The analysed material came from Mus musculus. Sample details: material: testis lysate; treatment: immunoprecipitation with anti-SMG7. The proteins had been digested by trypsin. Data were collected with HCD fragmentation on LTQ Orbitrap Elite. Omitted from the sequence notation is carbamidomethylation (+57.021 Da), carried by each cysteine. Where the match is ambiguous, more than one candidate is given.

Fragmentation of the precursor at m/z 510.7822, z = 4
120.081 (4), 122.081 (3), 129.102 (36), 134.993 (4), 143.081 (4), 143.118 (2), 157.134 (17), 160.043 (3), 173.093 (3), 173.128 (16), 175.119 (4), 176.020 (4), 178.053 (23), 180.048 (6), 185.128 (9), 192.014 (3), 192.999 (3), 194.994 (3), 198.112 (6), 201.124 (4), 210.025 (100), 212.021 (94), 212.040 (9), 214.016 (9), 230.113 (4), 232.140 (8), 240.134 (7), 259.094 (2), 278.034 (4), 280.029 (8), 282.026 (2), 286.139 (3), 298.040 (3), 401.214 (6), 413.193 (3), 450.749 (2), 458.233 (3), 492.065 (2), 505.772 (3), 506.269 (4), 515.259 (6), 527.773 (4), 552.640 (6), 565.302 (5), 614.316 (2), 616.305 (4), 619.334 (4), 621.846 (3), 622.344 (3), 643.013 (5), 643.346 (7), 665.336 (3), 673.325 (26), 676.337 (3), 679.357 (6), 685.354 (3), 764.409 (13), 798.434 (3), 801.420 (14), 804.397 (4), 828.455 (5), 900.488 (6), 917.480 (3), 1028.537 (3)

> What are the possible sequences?
LAAEKGIDLTQVKGTGPEGR
Match probability: 0.99

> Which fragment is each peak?
157.134 a2
175.119 y1
185.128 b2
232.140 y2
286.139 internal GID
401.214 y8^2+
450.749 y9^2+
458.233 y4
505.772 y10-H2O^2+
506.269 y10-NH3^2+
515.259 y5
552.640 y16^3+
565.302 y11^2+
616.305 y6
619.334 y18^3+
621.846 y12^2+
622.344 y12^2+ 13C
643.013 y19^3+
643.346 y19^3+ 13C
673.325 y7
679.357 y13^2+
764.409 y15^2+
798.434 b8
801.420 y8
828.455 y16^2+
900.488 y9

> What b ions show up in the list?
b2 and b8.

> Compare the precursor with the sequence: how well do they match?
Calc. m/z 510.7826, error -0.7 ppm.

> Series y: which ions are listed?
y1, y2, y4, y5, y6, y7, y8, y9, y11, y12, y13, y15, y16, y18 and y19.

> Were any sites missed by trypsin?
2 (after K5 and K13).